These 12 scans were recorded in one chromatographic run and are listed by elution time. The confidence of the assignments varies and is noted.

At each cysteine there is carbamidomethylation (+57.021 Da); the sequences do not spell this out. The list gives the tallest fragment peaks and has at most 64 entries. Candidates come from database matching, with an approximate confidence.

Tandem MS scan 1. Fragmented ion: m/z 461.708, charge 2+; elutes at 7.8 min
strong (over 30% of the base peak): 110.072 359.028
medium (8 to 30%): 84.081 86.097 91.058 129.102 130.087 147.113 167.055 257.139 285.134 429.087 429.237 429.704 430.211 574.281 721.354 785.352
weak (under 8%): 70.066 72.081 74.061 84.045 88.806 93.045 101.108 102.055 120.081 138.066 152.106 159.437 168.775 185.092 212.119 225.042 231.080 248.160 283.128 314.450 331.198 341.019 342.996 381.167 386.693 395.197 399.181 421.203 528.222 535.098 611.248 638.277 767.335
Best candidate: HFNEM[+15.9949]TK
Certainty: near certain
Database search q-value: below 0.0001
Fragment matches: 110.07 = Imm-H, 129.10 = y_1-H2O, 84.08 = Imm-K-NH3, 257.14 = a_2, 285.13 = b_2, 721.35 = y_6-CH4SO, 147.11 = y_1, 574.28 = y_5-CH4SO, 130.09 = y_1-NH3, 785.35 = y_6, 528.22 = b_4, 248.16 = y_2, 74.06 = Imm-T, 381.17 = b_3-H2O, 638.28 = y_5, 331.20 = y_3-CH4SO, 84.05 = Imm-E-H2O, 767.34 = y_6-H2O, 395.20 = y_3, 101.11 = Imm-K, 120.08 = Imm-F, 102.06 = Imm-E, 399.18 = b_3

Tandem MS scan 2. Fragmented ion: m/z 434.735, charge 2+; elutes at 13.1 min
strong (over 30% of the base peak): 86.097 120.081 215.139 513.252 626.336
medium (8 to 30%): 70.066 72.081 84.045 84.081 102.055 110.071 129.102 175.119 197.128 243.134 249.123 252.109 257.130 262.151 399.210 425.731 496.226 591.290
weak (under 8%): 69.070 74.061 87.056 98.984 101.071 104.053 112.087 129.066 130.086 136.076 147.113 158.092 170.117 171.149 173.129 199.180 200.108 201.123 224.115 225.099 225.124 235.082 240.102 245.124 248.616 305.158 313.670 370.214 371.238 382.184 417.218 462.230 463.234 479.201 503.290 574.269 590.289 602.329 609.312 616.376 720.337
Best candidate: EILNHSR
Certainty: toss-up
Also possible: EILHNSR, long shot
Fragment matches (top candidate): 86.10 = Imm-L/I, 513.25 = y_4, 215.14 = a_2, 626.34 = y_5, 175.12 = y_1, 110.07 = Imm-H, 399.21 = y_3, 84.05 = Imm-E-H2O, 262.15 = y_2, 102.06 = a_1, 243.13 = b_2, 425.73 = parent-H2O++, 496.23 = y_4-NH3, 257.13 = y_4++, 252.11 = int(NH), 313.67 = y_5++, 305.16 = y_5-NH3++, 609.31 = y_5-NH3, 225.12 = b_2-H2O, 590.29 = b_5-NH3, 112.09 = Imm-R-NH3, 245.12 = y_2-NH3, 248.62 = y_4-NH3++, 87.06 = Imm-N, 382.18 = y_3-NH3, 158.09 = y_1-NH3, 370.21 = y_6++, 224.12 = int(NH-CO), 225.10 = int(HS)

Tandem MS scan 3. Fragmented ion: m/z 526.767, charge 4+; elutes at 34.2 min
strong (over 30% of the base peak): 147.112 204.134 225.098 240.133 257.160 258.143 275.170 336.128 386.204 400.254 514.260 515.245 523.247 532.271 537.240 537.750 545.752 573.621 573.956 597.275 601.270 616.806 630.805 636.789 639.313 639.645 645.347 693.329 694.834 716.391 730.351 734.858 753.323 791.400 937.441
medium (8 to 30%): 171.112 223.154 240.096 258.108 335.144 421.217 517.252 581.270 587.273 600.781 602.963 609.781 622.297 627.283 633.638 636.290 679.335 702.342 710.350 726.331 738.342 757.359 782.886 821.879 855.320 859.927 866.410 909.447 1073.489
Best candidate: GLQSHISDREHQAIQEQK
Certainty: near certain
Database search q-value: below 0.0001
Fragment matches: 258.14 = y_2-NH3, 734.86 = y_12++, 515.25 = y_4-NH3, 716.39 = y_6, 791.40 = y_13++, 532.27 = y_4, 257.16 = y_2-H2O, 386.20 = b_4, 730.35 = b_13++, 147.11 = y_1, 630.81 = b_11++, 275.17 = y_2, 573.96 = y_14+++ isotope, 694.83 = b_12++, 514.26 = y_4-H2O, 573.62 = y_14+++, 782.89 = y_13-NH3++, 171.11 = b_2, 622.30 = b_11-NH3++, 859.93 = y_14++

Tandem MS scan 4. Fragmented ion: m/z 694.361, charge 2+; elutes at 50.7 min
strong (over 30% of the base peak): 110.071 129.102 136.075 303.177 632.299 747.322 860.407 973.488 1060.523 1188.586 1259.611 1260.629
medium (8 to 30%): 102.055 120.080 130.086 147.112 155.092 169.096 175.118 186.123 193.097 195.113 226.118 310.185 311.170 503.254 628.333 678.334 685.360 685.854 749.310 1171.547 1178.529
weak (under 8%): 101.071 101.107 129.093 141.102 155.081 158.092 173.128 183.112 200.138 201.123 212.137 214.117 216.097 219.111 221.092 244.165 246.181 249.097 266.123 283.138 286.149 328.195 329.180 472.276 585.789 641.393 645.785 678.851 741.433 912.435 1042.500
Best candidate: KAQKSQTPQEDK
Certainty: very likely
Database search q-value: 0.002
Fragment matches: 129.10 = y_1-H2O, 1060.52 = y_9, 1259.61 = y_11, 1188.59 = y_10, 685.85 = parent-NH3++, 147.11 = y_1, 130.09 = y_1-NH3, 1171.55 = y_10-NH3, 310.19 = b_3-H2O, 311.17 = b_3-NH3, 685.36 = parent-H2O++, 102.06 = Imm-E, 101.07 = Imm-Q, 585.79 = y_10-H2O++, 101.11 = a_1, 183.11 = b_2-NH3, 200.14 = b_2, 1042.50 = y_9-H2O, 328.20 = b_3

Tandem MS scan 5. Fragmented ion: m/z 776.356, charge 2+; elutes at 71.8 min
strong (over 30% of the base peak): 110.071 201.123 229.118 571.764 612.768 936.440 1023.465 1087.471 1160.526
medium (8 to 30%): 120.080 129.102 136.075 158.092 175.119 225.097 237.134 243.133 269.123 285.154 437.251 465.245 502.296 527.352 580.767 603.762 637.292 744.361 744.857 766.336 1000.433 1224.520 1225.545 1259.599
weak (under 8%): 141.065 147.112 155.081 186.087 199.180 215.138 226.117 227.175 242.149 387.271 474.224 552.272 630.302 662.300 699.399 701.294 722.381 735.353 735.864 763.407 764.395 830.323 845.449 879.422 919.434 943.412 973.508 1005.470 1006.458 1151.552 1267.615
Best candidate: DIVHSGLEYSM[+15.9949]ER
Certainty: near certain
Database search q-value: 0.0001
Fragment matches: 1023.47 = y_9-CH4SO, 110.07 = Imm-H, 1087.47 = y_9, 1160.53 = y_10-CH4SO, 201.12 = a_2, 936.44 = y_8-CH4SO, 612.77 = y_10++, 229.12 = b_2, 175.12 = y_1, 1000.43 = y_8, 465.25 = b_4, 1224.52 = y_10, 580.77 = y_10-CH4SO++, 603.76 = y_10-H2O++, 744.86 = parent-CH4SO++ isotope, 744.36 = parent-CH4SO++, 437.25 = a_4, 225.10 = int(HS), 637.29 = y_5-CH4SO, 237.13 = int(VH), 766.34 = y_6-CH4SO, 243.13 = int(LE), 136.08 = Imm-Y, 158.09 = y_1-NH3, 1259.60 = y_11-CH4SO, 662.30 = y_11++, 701.29 = y_5, 830.32 = y_6, 722.38 = b_7, 552.27 = b_5, 879.42 = y_7-CH4SO, 630.30 = y_11-CH4SO++, 943.41 = y_7, 215.14 = int(LE-CO)

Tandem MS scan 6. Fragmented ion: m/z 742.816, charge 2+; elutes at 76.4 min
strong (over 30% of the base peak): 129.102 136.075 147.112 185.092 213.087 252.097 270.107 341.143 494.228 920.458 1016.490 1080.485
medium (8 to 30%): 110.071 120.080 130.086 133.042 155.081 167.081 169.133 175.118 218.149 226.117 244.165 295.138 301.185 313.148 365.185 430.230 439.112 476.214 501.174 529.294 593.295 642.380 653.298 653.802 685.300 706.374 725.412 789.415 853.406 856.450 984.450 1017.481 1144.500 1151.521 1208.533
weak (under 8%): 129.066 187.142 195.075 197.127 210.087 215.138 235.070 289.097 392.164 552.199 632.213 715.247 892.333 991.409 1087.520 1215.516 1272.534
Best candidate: DPGACMM[+15.9949]LVEM[+15.9949]AK
Certainty: near certain
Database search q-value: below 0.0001
Fragment matches: 270.11 = b_3, 213.09 = b_2, 129.10 = y_1-H2O, 185.09 = a_2, 1080.49 = y_9-CH4SO, 494.23 = y_4, 252.10 = b_3-H2O, 147.11 = y_1, 920.46 = y_8-CH4SO, 341.14 = b_4, 593.30 = y_5, 789.42 = y_7-CH4SO, 430.23 = y_4-CH4SO, 1144.50 = y_9, 365.19 = y_3, 313.15 = a_4, 218.15 = y_2, 130.09 = y_1-NH3, 685.30 = y_12++, 642.38 = y_6-CH4SO, 155.08 = int(PG), 501.17 = b_5, 226.12 = int(PGA), 439.11 = int(CMM[+15.9949]), 706.37 = y_6, 853.41 = y_7, 1151.52 = y_10-CH4SO, 133.04 = Imm-C(cam), 653.80 = y_12-CH4SO++ isotope, 984.45 = y_8, 529.29 = y_5-CH4SO, 653.30 = y_12-CH4SO++, 301.19 = y_3-CH4SO, 476.21 = y_4-H2O, 195.08 = b_2-H2O, 632.21 = b_6, 892.33 = b_8, 991.41 = b_9, 1272.53 = y_11, 1215.52 = y_10, 129.07 = int(GA), 289.10 = int(GAC), 715.25 = b_7-CH4SO, 552.20 = int(CMM[+15.9949]L), 392.16 = int(MM[+15.9949]L)

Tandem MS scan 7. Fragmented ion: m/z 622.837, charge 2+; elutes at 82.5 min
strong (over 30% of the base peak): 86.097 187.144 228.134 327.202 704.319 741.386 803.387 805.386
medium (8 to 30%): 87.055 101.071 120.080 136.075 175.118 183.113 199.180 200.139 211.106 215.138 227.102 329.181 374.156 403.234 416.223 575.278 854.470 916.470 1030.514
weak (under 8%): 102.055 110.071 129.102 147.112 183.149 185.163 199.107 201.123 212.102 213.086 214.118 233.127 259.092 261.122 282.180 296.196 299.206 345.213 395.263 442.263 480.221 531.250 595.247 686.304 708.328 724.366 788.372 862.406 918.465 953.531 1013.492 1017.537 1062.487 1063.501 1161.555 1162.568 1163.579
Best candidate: LNVLPLDSAM[+15.9949]R
Certainty: near certain
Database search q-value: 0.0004
Fragment matches: 228.13 = b_2, 741.39 = y_7-CH4SO, 86.10 = Imm-L/I, 805.39 = y_7, 327.20 = b_3, 175.12 = y_1, 200.14 = a_2, 854.47 = y_8-CH4SO, 416.22 = y_4-CH4SO, 87.06 = Imm-N, 211.11 = b_2-NH3, 918.47 = y_8, 531.25 = y_5-CH4SO, 595.25 = y_5, 480.22 = y_4, 1017.54 = y_9, 708.33 = y_6, 299.21 = a_3

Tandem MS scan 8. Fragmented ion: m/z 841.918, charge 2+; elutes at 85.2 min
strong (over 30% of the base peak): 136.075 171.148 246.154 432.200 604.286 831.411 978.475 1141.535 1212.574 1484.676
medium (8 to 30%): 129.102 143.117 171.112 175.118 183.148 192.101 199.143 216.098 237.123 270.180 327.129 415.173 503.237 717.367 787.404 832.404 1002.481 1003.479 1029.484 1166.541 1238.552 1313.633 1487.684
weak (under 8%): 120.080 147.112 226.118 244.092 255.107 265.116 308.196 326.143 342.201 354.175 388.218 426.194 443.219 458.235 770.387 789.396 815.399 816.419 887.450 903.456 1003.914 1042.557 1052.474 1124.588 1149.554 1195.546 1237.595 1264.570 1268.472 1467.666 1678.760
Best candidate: VVGNTAYFNITAPCR
Certainty: near certain
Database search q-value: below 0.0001
Fragment matches: 1141.54 = y_9, 978.48 = y_8, 1212.57 = y_10, 432.20 = y_3, 1484.68 = y_13, 136.08 = Imm-Y, 831.41 = y_7, 604.29 = y_5, 171.15 = a_2, 1313.63 = y_11, 503.24 = y_4, 175.12 = y_1, 717.37 = y_6, 415.17 = y_3-NH3, 199.14 = b_2, 216.10 = int(NT), 120.08 = Imm-F, 1467.67 = y_13-NH3, 1195.55 = y_10-NH3

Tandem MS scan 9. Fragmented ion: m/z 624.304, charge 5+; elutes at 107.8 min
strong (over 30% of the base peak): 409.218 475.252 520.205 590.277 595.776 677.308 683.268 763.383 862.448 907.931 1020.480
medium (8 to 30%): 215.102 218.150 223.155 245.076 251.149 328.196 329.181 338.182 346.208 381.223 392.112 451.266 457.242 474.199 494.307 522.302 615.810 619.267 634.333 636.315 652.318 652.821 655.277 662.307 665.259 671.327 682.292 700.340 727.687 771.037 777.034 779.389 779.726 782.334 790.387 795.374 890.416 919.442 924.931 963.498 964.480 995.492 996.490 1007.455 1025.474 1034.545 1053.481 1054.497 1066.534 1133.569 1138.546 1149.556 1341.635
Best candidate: KM[+15.9949]DEYVASLHLPNFDAHLTELSDEQAK
Certainty: near certain
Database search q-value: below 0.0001
Fragment matches: 683.27 = b_5, 677.31 = y_6, 590.28 = y_5, 1020.48 = y_9, 907.93 = y_16++, 520.21 = b_4, 595.78 = b_10++, 475.25 = y_4, 409.22 = int(ASLH), 251.15 = int(LH), 1133.57 = y_10, 619.27 = b_5-CH4SO, 964.48 = y_17++, 1053.48 = b_9, 223.16 = int(LH-CO), 682.29 = int(PNFDAH), 338.18 = int(SLH), 662.31 = b_17+++, 782.33 = b_6, 218.15 = y_2, 457.24 = y_4-H2O, 779.73 = y_21+++ isotope, 919.44 = y_8, 790.39 = y_7, 652.82 = b_11++ isotope, 474.20 = int(PNFD), 329.18 = y_3-NH3, 652.32 = b_11++, 655.28 = a_5, 346.21 = y_3, 665.26 = b_5-H2O, 671.33 = y_12++, 779.39 = y_21+++, 451.27 = int(SLHL), 392.11 = int(M[+15.9949]DE), 245.08 = int(DE), 328.20 = y_3-H2O

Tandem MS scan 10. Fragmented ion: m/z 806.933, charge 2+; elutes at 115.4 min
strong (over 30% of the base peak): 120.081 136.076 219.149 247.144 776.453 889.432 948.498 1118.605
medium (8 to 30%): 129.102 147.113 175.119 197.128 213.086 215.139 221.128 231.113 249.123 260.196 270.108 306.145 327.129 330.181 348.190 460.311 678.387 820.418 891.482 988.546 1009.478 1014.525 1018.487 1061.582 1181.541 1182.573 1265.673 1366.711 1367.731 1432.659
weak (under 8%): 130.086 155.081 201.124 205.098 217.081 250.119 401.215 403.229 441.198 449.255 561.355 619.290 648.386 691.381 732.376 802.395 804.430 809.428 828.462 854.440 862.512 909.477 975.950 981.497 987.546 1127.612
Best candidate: VFTFGIGDGASTSLIK
Certainty: near certain
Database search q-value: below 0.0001
Fragment matches: 948.50 = y_10, 120.08 = Imm-F, 1118.61 = y_12, 219.15 = a_2, 247.14 = b_2, 776.45 = y_8, 129.10 = y_1-H2O, 221.13 = int(FT-CO), 330.18 = b_3-H2O, 306.15 = int(TFG), 249.12 = int(FT), 1061.58 = y_11, 1265.67 = y_13, 147.11 = y_1, 348.19 = b_3, 1366.71 = y_14, 460.31 = y_4, 891.48 = y_9, 231.11 = int(FT-H2O), 260.20 = y_2, 201.12 = int(SL), 561.36 = y_5, 130.09 = y_1-NH3, 205.10 = int(FG), 648.39 = y_6

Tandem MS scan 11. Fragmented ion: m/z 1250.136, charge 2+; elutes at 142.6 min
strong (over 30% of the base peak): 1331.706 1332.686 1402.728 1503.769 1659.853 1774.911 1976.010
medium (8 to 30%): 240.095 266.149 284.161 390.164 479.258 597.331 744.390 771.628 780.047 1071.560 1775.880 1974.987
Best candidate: EQAPVSLDGVTAPYEVVFTYSVK
Certainty: very likely
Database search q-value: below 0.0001
Fragment matches: 1331.71 = y_11, 1503.77 = y_13, 1659.85 = y_15, 1402.73 = y_12, 1774.91 = y_16, 744.39 = y_6, 1974.99 = y_18, 390.16 = int(PYE), 266.15 = int(PVS-H2O), 597.33 = y_5, 284.16 = int(PVS), 1071.56 = y_9, 479.26 = y_4-NH3, 240.10 = b_2-H2O

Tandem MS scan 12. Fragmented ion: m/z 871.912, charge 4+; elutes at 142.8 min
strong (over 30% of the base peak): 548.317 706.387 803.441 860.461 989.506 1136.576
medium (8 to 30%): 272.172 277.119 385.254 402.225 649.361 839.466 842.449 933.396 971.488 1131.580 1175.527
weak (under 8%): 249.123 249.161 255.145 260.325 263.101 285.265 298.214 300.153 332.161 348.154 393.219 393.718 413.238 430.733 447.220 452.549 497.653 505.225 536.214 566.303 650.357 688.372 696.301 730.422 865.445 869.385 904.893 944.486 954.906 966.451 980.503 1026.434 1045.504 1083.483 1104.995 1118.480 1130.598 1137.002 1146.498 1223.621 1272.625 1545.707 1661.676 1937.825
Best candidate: AILDFEDDDEEKRTAGDEWLFEGPGTYIPR
Certainty: very likely
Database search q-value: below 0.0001
Fragment matches: 860.46 = y_8, 803.44 = y_7, 989.51 = y_9, 1136.58 = y_10, 706.39 = y_6, 548.32 = y_4, 272.17 = y_2, 402.23 = y_7++, 649.36 = y_5, 971.49 = y_9-H2O, 277.12 = int(FE), 842.45 = y_8-H2O, 385.25 = y_3, 688.37 = y_6-H2O, 413.24 = b_4, 1118.48 = b_19++, 255.15 = y_2-NH3, 263.10 = int(DF), 430.73 = y_8++, 447.22 = int(LFEG), 505.23 = int(LDFE), 249.12 = int(FE-CO), 393.22 = y_7-H2O++, 298.21 = b_3

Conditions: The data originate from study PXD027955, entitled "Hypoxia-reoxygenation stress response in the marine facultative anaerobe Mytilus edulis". The sample comes from Mytilus edulis. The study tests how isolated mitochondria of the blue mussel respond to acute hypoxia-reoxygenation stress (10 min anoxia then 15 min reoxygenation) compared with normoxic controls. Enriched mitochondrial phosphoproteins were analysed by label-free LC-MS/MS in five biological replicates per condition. Digestive gland mitochondria; Pro-Q Diamond phosphoprotein enrichment; short SDS-PAGE, in-gel reduction, alkylation, trypsin digestion, StageTip cleanup; nano-LC reversed phase ESI-MS/MS on Q Exactive Plus, label-free. Sample details: material: digestive gland mitochondria; extract: phosphoprotein enrichment; treatment: hypoxia-reoxygenation (10 min anoxia, 15 min reoxygenation). The protein sample was treated with trypsin for digestion.